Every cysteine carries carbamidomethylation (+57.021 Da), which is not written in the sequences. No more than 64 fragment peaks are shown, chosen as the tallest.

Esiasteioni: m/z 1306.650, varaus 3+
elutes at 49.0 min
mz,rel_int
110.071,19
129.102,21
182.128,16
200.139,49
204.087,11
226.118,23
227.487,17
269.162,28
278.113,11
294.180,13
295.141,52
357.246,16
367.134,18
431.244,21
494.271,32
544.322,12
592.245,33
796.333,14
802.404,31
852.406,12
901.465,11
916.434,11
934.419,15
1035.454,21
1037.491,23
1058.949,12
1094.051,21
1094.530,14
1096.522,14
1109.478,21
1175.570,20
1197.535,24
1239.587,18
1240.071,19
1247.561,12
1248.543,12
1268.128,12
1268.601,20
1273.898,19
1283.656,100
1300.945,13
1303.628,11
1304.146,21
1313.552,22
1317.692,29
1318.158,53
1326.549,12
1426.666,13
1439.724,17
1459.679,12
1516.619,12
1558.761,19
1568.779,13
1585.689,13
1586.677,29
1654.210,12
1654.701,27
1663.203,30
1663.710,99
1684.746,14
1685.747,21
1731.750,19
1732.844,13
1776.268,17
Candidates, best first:
- RGGSPGAEHGEPDVLKDELQ(deam)LYEGVPGEVVPSGESGLR - good, 85%
Formula: C168H265N47O61 | Calculated monoisotopic mass: 3916.9079 Da | Backbone bonds with an ion: 12 of 37 | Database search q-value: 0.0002 | Species: Bos taurus | Order taken from the database: R1-E11, P12-D13, V14-L15, K16-E18, L19-Q20, P26-V29, P31-R38
Fragment assignments:
110.07	Imm-H
226.12	PGA internal
802.40	y8+
901.47	y9+
916.43	b18++
1035.45	b11+
1037.49	b20++
1094.05	b21++
1175.57	b22++
1240.07	b23++
1247.56	b13+
1268.60	b24++
1283.66	y13+
1300.95	precursor-NH3+++
1318.16	b25++
1439.72	y15+
1459.68	b15+
1558.76	b30++
1568.78	y16+

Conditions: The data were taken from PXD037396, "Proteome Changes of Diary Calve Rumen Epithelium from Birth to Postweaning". Organism(s): Bos taurus. The sample: strain: Holstein; material: rumen epithelium. Peptides were produced with trypsin as the protease. Acquired on Q Exactive HF with HCD.